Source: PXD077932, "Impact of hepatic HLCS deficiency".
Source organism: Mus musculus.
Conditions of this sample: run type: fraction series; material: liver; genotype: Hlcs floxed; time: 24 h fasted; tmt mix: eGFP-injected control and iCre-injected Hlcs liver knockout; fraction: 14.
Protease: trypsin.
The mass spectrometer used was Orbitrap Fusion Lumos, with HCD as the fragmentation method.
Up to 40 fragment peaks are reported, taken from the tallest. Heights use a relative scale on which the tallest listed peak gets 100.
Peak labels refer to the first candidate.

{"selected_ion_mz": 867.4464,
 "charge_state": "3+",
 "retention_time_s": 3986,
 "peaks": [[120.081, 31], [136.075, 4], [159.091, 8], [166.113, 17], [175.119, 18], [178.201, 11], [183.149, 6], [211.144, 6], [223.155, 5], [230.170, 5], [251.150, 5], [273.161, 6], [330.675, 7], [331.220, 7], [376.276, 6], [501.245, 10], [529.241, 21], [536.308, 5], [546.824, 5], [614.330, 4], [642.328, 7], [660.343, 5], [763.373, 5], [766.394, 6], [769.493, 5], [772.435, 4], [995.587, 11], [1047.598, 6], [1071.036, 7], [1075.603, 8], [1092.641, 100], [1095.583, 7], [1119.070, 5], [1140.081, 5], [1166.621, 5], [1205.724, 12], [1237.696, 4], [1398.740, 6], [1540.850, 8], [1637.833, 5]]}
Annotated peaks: 175.119 = y1; 331.220 = y2; 166.113 = y2²⁺; 273.161 = y4²⁺; 660.343 = y5; 330.675 = y5²⁺; 763.373 = y13²⁺; 766.394 = y19³⁺; 1398.740 = b12; 642.328 = y5-H2O; 1140.081 = y19-H2O²⁺; 772.435 = b7-H2O; 120.081 = Imm-F; 136.075 = Imm-Y; 159.091 = Imm-W
Likeliest peptide: GVFPLLYREPPEAVWADDVDRR
How sure: 0.90
Modifications: none
Precursor mass error: -0.4 ppm
Bonds covered: 7 of 21
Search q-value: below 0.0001
Protein match: Pyruvate kinase PKLR (Pklr, P53657)
Protein's organism: Mus musculus
Stretches of unproven order: G1-F3, P4-E9, P10-E12, A13-D17, V19-D20